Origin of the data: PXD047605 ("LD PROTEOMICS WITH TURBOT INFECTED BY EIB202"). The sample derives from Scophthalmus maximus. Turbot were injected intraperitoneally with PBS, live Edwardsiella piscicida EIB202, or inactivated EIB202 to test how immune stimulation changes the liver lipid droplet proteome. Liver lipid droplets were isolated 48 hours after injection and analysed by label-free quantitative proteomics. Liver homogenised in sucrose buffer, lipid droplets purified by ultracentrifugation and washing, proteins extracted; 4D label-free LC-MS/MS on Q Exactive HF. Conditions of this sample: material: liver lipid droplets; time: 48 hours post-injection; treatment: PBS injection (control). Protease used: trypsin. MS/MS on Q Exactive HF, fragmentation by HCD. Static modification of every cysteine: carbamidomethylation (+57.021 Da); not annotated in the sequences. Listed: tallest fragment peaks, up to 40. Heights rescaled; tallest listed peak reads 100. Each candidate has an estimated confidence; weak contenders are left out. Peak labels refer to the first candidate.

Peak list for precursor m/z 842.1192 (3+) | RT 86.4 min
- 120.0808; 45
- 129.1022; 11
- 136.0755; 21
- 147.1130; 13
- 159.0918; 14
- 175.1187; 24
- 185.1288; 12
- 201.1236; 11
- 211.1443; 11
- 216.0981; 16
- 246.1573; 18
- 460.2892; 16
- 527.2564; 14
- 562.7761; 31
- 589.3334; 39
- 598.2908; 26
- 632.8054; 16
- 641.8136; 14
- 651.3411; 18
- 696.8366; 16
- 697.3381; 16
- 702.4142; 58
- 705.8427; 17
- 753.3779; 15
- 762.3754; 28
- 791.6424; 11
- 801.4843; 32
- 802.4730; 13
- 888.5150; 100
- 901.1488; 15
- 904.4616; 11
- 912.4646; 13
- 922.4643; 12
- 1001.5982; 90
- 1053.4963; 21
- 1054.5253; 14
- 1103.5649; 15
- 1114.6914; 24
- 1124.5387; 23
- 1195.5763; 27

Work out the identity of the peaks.
175.1187  y(1)
185.1288  b(2)
201.1236  LS internal
216.0981  SQ internal
246.1573  y(2)
460.2892  y(4)
527.2564  b(10)^2
562.7761  b(11)^2
589.3334  y(5)
598.2908  b(12)^2
632.8054  b(13)-H2O^2
641.8136  b(13)^2
651.3411  b(6)
696.8366  b(14)-H2O^2
697.3381  b(14)-NH3^2
702.4142  y(6)
705.8427  b(14)^2
753.3779  b(15)-H2O^2
762.3754  b(15)^2
801.4843  y(7)
888.5150  y(8)
904.4616  b(9)-H2O
922.4643  b(9)
1001.5982  y(9)
1053.4963  b(10)
1054.5253  y(20)-H2O^2
1114.6914  y(10)
1124.5387  b(11)
1195.5763  b(12)

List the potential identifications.
ALTLHDPSSMAASQLLSVLETLAR (prob. 0.99)

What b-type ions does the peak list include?
b2, b6, b9, b10, b11, b12, b13, b14 and b15.